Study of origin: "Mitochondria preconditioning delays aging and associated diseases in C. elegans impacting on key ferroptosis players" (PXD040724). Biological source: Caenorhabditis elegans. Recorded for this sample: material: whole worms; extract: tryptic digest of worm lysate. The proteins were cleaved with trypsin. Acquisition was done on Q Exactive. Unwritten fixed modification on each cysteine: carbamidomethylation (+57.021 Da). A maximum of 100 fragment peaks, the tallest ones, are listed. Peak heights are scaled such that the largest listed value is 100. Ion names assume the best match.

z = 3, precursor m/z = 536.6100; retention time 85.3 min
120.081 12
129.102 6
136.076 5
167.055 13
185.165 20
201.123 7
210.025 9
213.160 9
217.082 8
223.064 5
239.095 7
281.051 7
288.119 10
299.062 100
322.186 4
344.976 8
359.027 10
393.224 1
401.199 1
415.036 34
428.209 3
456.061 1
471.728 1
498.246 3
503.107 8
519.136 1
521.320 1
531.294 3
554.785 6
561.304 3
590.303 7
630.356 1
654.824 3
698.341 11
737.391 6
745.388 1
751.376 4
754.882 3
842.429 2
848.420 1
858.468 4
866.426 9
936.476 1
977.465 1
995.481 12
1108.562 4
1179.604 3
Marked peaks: 120.081 (imm. F); 185.165 (a2); 213.160 (b2); 288.119 (internal SEA); 393.224 (y3); 498.246 (y8++); 521.320 (y4); 554.785 (y9++); 590.303 (y10++); 654.824 (y11++); 698.341 (y12++); 737.391 (y6); 754.882 (y13++); 848.420 (y7-H2O); 977.465 (y8-H2O); 995.481 (y8); 1108.562 (y9); 1179.604 (y10)
Match: VLSEALEESEKFAR [strong]
Molecular formula: C70H114N18O25; Calculated monoisotopic mass: 1606.8203 Da; Observed mass: 1606.808 Da; Residues whose order the peaks leave open: S9-E10, F12-R14